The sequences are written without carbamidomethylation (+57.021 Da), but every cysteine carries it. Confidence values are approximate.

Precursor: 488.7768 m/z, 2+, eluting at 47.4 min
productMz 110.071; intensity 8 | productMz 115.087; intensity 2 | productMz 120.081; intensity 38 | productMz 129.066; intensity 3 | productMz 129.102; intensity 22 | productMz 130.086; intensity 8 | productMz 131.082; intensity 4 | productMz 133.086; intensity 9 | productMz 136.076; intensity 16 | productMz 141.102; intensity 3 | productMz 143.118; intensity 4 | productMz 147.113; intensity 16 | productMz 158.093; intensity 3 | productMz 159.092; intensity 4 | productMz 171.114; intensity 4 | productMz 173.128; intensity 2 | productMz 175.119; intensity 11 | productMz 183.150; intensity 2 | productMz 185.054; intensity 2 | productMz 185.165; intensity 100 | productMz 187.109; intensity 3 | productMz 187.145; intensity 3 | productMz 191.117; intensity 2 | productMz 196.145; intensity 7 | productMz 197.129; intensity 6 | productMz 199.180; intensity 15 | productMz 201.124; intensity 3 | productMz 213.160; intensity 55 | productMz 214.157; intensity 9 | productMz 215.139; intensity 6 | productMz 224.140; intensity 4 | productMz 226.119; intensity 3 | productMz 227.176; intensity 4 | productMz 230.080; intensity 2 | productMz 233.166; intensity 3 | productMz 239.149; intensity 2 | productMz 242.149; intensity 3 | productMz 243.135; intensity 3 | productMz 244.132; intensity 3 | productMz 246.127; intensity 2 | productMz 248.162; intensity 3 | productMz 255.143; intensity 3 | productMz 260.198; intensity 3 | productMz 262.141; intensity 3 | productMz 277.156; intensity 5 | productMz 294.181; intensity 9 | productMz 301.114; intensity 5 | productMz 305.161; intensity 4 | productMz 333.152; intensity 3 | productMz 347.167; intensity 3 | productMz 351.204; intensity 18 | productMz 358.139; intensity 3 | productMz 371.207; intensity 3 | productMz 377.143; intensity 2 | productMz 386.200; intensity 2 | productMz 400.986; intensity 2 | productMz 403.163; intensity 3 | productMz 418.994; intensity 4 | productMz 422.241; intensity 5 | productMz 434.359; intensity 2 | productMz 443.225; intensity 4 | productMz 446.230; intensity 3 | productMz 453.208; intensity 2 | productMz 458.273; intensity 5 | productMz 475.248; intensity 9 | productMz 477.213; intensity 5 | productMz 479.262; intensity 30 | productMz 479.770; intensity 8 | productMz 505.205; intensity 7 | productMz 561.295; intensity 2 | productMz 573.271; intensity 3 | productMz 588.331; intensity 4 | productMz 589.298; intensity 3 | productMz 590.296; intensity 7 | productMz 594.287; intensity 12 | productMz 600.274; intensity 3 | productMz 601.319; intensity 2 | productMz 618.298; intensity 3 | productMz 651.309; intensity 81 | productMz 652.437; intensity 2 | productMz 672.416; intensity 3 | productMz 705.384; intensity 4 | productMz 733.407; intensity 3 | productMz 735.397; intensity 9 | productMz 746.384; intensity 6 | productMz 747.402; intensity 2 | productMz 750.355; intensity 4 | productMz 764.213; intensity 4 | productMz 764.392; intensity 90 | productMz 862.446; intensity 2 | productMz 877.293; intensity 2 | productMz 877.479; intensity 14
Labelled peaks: 147.113 y1 +K, 294.181 y2 +F, 351.204 y3 +G, 422.241 y4 +A, 479.262 y5 +G, 594.287 y6 +D, 651.309 y7 +G, 764.392 y8 +I, 877.479 y9 +L, 213.160 b2 +VL, 129.102 y1-H2O, 130.086 y1-NH3, 277.156 y2-NH3, 746.384 y8-H2O, 185.165 a2, 479.770 precursor-H2O++, 129.066 internal-GA, 143.118 internal-IG-CO, 171.114 internal-IG, 199.180 internal-LI-CO, 227.176 internal-LI, 301.114 internal-GDGA, 120.081 imm F
Call: VLIGDGAGFK, very strong
Modifications: none | Monoisotopic mass: 975.5389 Da | Precursor error: +0.1 ppm | Share of listed intensity explained: 67% | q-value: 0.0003 | Source protein: Medium-chain specific acyl-CoA dehydrogenase, mitochondrial (ACADM, P11310) | Residues: 262-271 | Precursor neutral mass: 975.539 Da

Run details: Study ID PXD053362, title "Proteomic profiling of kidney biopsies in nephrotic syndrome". Sample origin: Homo sapiens. The sample: material: laser-microdissected kidney biopsy tissue (FFPE); clinical group: idiopathic nephrotic syndrome. For digestion, trypsin was used. Spectra were acquired by HCD fragmentation; the instrument was Orbitrap Exploris 480.